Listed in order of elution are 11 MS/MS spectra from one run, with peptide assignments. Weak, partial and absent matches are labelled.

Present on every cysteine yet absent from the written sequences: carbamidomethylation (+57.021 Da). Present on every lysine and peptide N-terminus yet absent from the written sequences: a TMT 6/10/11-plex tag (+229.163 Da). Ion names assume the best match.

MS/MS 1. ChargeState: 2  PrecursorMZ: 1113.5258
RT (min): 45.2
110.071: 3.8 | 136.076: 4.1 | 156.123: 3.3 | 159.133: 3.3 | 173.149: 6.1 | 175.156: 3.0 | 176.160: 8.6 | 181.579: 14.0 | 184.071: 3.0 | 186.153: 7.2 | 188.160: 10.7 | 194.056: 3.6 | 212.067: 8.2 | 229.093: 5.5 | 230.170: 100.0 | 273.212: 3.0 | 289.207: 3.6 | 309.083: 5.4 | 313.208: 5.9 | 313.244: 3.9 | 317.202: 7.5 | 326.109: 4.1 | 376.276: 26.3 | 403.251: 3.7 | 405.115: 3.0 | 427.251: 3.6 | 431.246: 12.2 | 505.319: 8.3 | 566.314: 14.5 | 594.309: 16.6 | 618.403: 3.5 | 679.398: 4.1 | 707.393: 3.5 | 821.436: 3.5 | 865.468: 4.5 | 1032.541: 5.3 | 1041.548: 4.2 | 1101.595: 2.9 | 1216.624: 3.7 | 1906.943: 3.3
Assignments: 376.276 is y1 +K; 505.319 is y2 +E; 618.403 is y3 +I; 865.468 is y5 +CS; 427.251 is b2-64; 1032.541 is b5-98; 230.170 is cleaved tag
ID: M(+15.99)NS(+79.97)KDDDCSIEK via the M+1 peak, probable
Molecular formula: C79[13C]12H153N19[15N]3O35PS2
Explained intensity: 44%
Order not shown by the fragments: M1-D7, C8-S9

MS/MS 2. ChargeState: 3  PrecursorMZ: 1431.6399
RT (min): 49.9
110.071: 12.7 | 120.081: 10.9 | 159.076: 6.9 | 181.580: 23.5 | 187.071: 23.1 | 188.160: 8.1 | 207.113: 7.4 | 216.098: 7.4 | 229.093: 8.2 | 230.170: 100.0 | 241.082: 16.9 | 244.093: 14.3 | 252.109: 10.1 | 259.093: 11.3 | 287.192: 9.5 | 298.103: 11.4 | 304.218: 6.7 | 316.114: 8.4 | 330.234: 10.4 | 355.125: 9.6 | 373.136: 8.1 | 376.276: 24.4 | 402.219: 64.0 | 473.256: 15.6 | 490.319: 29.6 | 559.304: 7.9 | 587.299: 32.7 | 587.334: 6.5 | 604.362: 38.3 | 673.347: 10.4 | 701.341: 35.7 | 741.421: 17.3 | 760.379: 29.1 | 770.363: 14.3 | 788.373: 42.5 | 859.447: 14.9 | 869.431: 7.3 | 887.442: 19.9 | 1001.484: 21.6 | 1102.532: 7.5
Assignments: 376.276 is y1 +K; 490.319 is y2 +N; 604.362 is y3 +N; 741.421 is y4 +H; 287.192 is b1 +G; 402.219 is b2 +D; 473.256 is b3 +A; 587.299 is b4 +N; 701.341 is b5 +N; 788.373 is b6 +S; 887.442 is b7 +V; 1001.484 is b8 +N; 1102.532 is b9 +T; 587.334 is y3-17; 770.363 is b6-18; 869.431 is b7-18; 559.304 is a4; 673.347 is a5; 760.379 is a6; 859.447 is a7; 159.076 is int SA; 187.071 is int DA; 216.098 is int NT; 229.093 is int NN; 241.082 is int EE-18; 244.093 is int NE; 252.109 is int NH; 259.093 is int EE; 298.103 is int EGE-18; 316.114 is int EGE; 355.125 is int NEE-18; 373.136 is int NEE; 110.071 is Imm-H; 120.081 is Imm-F; 230.170 is cleaved tag
ID: GDANNSVNTQEGEGEEESFSANEENINNNNNHNNK via the M+1 peak, probable
Molecular formula: C165[13C]8H265N53[15N]2O73
Explained intensity: 93%
Order not shown by the fragments: Q10-N31

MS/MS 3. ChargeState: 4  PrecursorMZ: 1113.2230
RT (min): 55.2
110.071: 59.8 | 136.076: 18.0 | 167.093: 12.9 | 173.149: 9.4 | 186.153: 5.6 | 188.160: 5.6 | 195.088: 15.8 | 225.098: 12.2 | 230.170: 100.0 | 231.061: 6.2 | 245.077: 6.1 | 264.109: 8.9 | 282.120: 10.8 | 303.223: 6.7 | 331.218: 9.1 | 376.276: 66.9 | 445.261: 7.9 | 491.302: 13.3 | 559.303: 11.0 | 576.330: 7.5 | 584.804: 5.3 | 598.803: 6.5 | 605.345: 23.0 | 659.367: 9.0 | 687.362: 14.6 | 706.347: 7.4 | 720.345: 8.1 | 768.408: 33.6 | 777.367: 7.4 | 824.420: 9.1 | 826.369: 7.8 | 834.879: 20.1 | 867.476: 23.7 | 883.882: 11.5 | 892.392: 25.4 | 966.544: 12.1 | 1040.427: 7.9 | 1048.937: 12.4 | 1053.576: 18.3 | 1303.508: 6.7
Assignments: 376.276 is y1 +K; 491.302 is y2 +D; 605.345 is y3 +N; 768.408 is y4 +Y; 867.476 is y5 +V; 966.544 is y6 +V; 1053.576 is y7 +S; 331.218 is b1 +T; 445.261 is b2 +N; 559.303 is b3 +N; 687.362 is b4 +Q; 824.420 is b5 +H; 598.803 is b8^2 +RSE; 720.345 is b10^2 +NE; 777.367 is b11^2 +N; 834.879 is b12^2 +D; 892.392 is b13^2 +D; 826.369 is b12-17^2; 883.882 is b13-17^2; 1048.937 is b16-98^2; 303.223 is a1; 659.367 is a4; 167.093 is int GH-28; 195.088 is int GH; 225.098 is int HS; 231.061 is int DD; 245.077 is int DE; 264.109 is int GHS-18; 282.120 is int GHS; 110.071 is Imm-H; 136.076 is Imm-Y; 230.170 is cleaved tag
ID: TNNQHRSENENDDES(+79.97)DYDDDEELQGHSVVYNDK via the M+1 peak, secure
Molecular formula: C172[13C]8H269N50[15N]2O78P
Explained intensity: 92%
Order not shown by the fragments: R6-E8, N9-E10, E14-H26

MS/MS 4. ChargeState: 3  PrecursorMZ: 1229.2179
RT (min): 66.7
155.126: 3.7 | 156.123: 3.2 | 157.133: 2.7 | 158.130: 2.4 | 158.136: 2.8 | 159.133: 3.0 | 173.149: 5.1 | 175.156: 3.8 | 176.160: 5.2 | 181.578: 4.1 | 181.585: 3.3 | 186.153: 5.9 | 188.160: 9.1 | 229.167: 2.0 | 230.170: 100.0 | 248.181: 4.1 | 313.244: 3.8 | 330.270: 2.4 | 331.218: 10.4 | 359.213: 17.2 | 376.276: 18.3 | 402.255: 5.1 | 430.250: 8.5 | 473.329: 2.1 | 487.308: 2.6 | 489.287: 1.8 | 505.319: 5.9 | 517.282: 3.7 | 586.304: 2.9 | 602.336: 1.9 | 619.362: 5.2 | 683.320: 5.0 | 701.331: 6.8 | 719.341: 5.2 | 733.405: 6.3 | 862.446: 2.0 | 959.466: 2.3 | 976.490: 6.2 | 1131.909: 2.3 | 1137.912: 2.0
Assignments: 376.276 is y1 +K; 505.319 is y2 +E; 619.362 is y3 +N; 733.405 is y4 +N; 862.446 is y5 +E; 976.490 is y6 +N; 359.213 is b1 +E; 430.250 is b2 +A; 517.282 is b3 +S; 487.308 is y2-18; 602.336 is y3-17; 959.466 is y6-17; 586.304 is b4-98; 701.331 is b5-98; 331.218 is a1; 402.255 is a2; 489.287 is a3; 230.170 is cleaved tag
ID: EASS(+79.97)DKVS(+79.97)KES(+79.97)FNEEDNENNEK, uncertain

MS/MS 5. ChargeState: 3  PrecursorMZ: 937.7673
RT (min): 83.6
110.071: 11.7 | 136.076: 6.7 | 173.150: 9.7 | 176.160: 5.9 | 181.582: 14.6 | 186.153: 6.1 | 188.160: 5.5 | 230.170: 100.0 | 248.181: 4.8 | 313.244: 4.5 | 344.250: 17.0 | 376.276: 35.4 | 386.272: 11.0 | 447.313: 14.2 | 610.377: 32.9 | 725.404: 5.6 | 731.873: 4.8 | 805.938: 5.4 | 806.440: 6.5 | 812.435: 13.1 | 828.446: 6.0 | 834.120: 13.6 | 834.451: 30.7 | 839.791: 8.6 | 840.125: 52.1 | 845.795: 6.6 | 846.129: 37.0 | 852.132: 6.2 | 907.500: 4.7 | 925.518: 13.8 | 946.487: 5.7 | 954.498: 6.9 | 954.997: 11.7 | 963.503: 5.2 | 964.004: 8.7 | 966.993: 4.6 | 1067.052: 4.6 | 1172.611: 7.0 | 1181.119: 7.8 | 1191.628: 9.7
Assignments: 376.276 is y1 +K; 447.313 is y2 +A; 610.377 is y3 +Y; 725.404 is y4 +D; 812.435 is y5 +S; 925.518 is y6 +L; 805.938 is y12^2; 386.272 is b1 +R; 136.076 is Imm-Y; 230.170 is cleaved tag; 806.440 is y12^2 iso1
ID: RTVS(+79.97)S(+79.97)NS(+79.97)TRNNSILSDYAK, outside chance; alternatively RT(+79.97)VSS(+79.97)NS(+79.97)TRNNSILSDYAK, outside chance; alternatively RT(+79.97)VS(+79.97)SNS(+79.97)TRNNSILSDYAK, outside chance; alternatively RT(+79.97)VS(+79.97)S(+79.97)NSTRNNSILSDYAK, outside chance
Positional isomers that this scan does not fully resolve.

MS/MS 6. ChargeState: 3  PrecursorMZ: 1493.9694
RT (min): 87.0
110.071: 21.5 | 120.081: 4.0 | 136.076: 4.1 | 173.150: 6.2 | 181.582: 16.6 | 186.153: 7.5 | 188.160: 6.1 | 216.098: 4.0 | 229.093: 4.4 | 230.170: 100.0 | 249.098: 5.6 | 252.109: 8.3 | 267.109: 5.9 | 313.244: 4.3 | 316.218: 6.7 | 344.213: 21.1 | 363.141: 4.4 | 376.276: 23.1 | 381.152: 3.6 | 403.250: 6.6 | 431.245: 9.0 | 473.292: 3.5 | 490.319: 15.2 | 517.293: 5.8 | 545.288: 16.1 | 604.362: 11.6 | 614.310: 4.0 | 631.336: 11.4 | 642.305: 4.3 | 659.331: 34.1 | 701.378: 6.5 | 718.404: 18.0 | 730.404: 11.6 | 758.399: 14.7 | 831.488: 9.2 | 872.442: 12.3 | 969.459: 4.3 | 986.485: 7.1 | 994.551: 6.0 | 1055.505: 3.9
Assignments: nothing assigned
ID: not identified

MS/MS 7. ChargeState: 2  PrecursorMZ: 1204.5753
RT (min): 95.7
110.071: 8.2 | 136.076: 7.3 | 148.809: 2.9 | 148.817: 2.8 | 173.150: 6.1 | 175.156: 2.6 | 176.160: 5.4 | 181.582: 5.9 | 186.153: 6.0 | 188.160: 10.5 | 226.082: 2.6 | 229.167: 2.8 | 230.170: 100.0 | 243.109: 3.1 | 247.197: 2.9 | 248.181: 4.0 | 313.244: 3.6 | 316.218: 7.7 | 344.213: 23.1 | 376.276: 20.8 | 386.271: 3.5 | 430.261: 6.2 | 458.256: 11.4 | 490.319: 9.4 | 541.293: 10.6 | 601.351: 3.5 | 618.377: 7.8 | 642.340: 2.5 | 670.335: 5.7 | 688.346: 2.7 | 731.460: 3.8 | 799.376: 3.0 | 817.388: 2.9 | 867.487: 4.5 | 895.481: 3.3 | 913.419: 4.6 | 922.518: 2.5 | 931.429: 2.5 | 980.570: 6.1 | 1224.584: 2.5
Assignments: 376.276 is y1 +K; 490.319 is y2 +N; 618.377 is y3 +Q; 731.460 is y4 +I; 344.213 is b1 +N; 458.256 is b2 +N; 688.346 is b4 +TE; 817.388 is b5 +E; 931.429 is b6 +N; 601.351 is y3-17; 541.293 is b3-18; 670.335 is b4-18; 799.376 is b5-18; 913.419 is b6-18; 316.218 is a1; 430.261 is a2; 243.109 is int NQ; 136.076 is Imm-Y; 230.170 is cleaved tag
ID: NNTEENM(+15.99)LNQY(+79.97)IQNK via the M+1 peak, probable; alternatively NNT(+79.97)EENM(+15.99)LNQYIQNK via the M+1 peak, outside chance
Positional isomers that this scan does not fully resolve.
Molecular formula: C92[13C]8H162N25[15N]2O37PS
Explained intensity: 72%
Order not shown by the fragments: T3-E4, M7-Y11

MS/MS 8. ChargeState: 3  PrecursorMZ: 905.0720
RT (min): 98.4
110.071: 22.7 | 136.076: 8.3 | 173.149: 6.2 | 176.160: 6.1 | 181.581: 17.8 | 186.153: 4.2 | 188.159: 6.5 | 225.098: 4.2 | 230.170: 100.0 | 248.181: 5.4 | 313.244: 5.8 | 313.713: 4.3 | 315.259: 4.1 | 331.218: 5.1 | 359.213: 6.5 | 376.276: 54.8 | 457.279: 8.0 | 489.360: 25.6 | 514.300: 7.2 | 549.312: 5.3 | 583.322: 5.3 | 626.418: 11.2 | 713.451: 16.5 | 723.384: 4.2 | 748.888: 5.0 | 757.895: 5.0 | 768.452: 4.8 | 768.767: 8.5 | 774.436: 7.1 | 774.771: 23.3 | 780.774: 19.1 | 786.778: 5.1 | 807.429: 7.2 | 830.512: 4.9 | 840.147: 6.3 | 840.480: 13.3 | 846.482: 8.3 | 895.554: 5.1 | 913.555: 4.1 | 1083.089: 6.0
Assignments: 376.276 is y1 +K; 489.360 is y2 +L; 626.418 is y3 +H; 313.713 is y3^2; 713.451 is y4 +S; 359.213 is b1 +E; 830.512 is b3 +KN; 895.554 is y6-98; 913.555 is b4-98; 457.279 is b4-98^2; 514.300 is b5-98^2; 331.218 is a1; 110.071 is Imm-H; 230.170 is cleaved tag
ID: EKNT(+79.97)NS(+79.97)S(+79.97)FNS(+79.97)ISHLK, probable
Molecular formula: C96[13C]12H180N25[15N]3O44P4
Explained intensity: 58%
Order not shown by the fragments: K2-N3, T4-I11

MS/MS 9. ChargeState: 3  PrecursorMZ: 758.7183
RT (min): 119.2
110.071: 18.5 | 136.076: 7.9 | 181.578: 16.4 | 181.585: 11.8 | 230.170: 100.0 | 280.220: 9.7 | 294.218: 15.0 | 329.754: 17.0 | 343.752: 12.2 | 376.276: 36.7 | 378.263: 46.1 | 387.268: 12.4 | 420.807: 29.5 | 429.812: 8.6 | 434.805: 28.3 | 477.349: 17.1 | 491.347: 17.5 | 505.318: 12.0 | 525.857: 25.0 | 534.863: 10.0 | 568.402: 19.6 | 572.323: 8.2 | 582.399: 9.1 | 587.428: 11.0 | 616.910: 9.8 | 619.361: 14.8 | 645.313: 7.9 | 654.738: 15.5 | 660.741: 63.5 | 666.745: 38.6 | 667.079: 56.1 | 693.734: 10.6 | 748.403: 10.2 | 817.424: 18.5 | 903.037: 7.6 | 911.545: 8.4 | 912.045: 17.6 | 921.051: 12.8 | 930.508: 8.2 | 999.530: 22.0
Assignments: 376.276 is y1 +K; 505.318 is y2 +E; 619.361 is y3 +N; 748.403 is y4 +E; 587.428 is b1 +K; 294.218 is b1^2; 343.752 is b2^2 +V; 817.424 is y5-98; 930.508 is y6-98; 378.263 is b3-98^2; 434.805 is b4-98^2; 491.347 is b5-98^2; 230.170 is cleaved tag
ID: KVS(+79.97)ILS(+79.97)LS(+79.97)ENEK, probable
Molecular formula: C82[13C]12H166N18[15N]3O36P3
Explained intensity: 40%
Order not shown by the fragments: S3-S8

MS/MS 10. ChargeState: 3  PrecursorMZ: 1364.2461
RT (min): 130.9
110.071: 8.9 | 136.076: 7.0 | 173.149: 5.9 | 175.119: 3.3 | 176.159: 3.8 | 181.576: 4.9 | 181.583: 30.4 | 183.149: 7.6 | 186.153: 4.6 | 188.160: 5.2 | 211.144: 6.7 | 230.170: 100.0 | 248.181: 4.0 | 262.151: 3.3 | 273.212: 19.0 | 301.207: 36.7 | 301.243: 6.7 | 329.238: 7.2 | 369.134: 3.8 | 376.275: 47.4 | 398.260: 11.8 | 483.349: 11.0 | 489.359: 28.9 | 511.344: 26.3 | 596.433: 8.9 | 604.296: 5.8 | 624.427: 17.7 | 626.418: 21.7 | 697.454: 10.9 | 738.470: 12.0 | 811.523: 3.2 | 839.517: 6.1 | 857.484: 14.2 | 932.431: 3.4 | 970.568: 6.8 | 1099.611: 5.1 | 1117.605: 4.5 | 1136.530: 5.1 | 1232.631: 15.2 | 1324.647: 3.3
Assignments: 376.275 is y1 +K; 489.359 is y2 +L; 626.418 is y3 +H; 697.454 is y4 +A; 857.484 is y5 +C; 970.568 is y6 +I; 1099.611 is y7 +E; 301.207 is b1 +A; 398.260 is b2 +P; 511.344 is b3 +I; 624.427 is b4 +I; 738.470 is b5 +N; 839.517 is b6 +T; 1117.605 is b8 +YD; 1232.631 is b9 +D; 273.212 is a1; 483.349 is a3; 596.433 is a4; 811.523 is a6; 183.149 is int PI-28; 211.144 is int PI; 369.134 is int CAH; 110.071 is Imm-H; 136.076 is Imm-Y; 230.170 is cleaved tag
ID: APIINTYDDINNNS(+79.97)NS(+79.97)T(+79.97)NGNM(+15.99)NEEICAHLK, probable
Molecular formula: C154[13C]8H261N44[15N]2O67P3S2
Explained intensity: 82%
Order not shown by the fragments: Y7-D8, I10-E23

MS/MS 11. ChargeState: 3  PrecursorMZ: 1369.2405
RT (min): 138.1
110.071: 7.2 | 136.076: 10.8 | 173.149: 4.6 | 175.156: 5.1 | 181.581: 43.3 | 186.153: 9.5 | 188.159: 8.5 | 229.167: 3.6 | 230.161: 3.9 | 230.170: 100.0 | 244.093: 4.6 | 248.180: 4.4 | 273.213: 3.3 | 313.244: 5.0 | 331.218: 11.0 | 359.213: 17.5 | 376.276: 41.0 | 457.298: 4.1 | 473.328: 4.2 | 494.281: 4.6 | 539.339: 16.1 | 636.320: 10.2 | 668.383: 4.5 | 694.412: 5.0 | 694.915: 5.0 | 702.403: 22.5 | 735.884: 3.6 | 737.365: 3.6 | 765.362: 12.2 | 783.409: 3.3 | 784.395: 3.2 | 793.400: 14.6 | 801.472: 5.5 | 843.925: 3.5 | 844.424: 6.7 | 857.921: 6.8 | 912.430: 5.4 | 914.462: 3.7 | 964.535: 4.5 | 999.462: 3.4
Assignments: 376.276 is y1 +K; 539.339 is y2 +Y; 702.403 is y3 +Y; 801.472 is y4 +V; 964.535 is y5 +Y; 359.213 is b1 +E; 636.320 is b3 +YN; 765.362 is b4 +E; 912.430 is b5 +F; 999.462 is b6 +S; 735.884 is b8^2 +NK; 793.400 is b9^2 +D; 857.921 is b10^2 +E; 914.462 is b11^2 +I; 784.395 is b9-18^2; 331.218 is a1; 494.281 is a2; 737.365 is a4; 244.093 is int NE; 136.076 is Imm-Y; 230.170 is cleaved tag
ID: EYNEFSNKDEIYT(+79.97)DS(+79.97)S(+79.97)NM(+15.99)MEYVYYK, outside chance; alternatively EYNEFSNKDEIY(+79.97)TDS(+79.97)S(+79.97)NM(+15.99)MEYVYYK, outside chance; alternatively EYNEFSNKDEIY(+79.97)T(+79.97)DSS(+79.97)NM(+15.99)MEYVYYK, outside chance; alternatively EYNEFSNKDEIY(+79.97)T(+79.97)DS(+79.97)SNM(+15.99)MEYVYYK, outside chance
Positional isomers that this scan does not fully resolve.

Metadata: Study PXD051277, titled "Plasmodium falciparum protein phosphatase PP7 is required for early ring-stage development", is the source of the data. Species of origin: Plasmodium falciparum 3D7. The study examines the role of the calcium-dependent phosphatase PP7 in asexual blood-stage Plasmodium falciparum using a rapamycin-inducible DiCre gene disruption line. Schizonts from vehicle (DMSO) and rapamycin-treated PP7-HA:loxP parasites (five replicates each) were pooled into one TMT10plex set for phosphoproteomics, so each run mixes both conditions. Recorded for this sample: strain: 3D7 DiCre PP7-HA:loxP; material: schizonts (saponin-lysed parasite pellet); medium: RPMI 1640 with Albumax II in human erythrocytes; extract: SMOAC phosphopeptide enrichment, basic reversed-phase fractionation; tmt channels: vehicle (DMSO) vs rapamycin-induced PP7 disruption, 5 each; fraction: fraction 4. The proteins underwent trypsin digestion. Fragmentation was carried out by HCD, with Orbitrap Eclipse as the instrument.